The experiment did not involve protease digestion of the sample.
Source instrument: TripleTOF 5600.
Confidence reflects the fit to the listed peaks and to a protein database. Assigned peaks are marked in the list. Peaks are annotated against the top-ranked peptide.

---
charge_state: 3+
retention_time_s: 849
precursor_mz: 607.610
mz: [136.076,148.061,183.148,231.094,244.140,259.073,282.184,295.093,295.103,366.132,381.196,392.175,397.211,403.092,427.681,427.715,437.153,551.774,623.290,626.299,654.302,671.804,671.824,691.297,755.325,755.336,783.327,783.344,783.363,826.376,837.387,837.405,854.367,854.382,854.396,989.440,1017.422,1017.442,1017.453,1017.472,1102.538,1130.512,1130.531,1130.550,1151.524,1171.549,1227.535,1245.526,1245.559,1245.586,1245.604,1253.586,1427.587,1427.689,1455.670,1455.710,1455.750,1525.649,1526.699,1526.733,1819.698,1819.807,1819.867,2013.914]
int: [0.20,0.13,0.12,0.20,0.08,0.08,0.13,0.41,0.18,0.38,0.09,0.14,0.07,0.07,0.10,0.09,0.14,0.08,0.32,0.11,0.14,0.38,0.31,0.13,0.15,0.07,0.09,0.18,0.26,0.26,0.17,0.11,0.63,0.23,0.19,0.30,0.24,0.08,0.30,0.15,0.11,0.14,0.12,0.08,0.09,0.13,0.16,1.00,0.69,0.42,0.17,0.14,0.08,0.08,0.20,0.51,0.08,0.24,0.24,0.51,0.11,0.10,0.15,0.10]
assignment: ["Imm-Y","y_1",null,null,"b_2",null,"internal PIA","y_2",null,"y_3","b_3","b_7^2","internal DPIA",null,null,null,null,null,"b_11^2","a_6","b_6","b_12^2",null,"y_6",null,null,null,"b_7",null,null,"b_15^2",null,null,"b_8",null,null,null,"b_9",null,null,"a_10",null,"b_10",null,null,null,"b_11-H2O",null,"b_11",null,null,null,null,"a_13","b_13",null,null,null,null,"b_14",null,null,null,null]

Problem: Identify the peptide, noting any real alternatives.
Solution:
  SRHGSEEAYIDPIAM(ox)E | 0.99

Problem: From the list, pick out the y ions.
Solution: y1, y2, y3 and y6.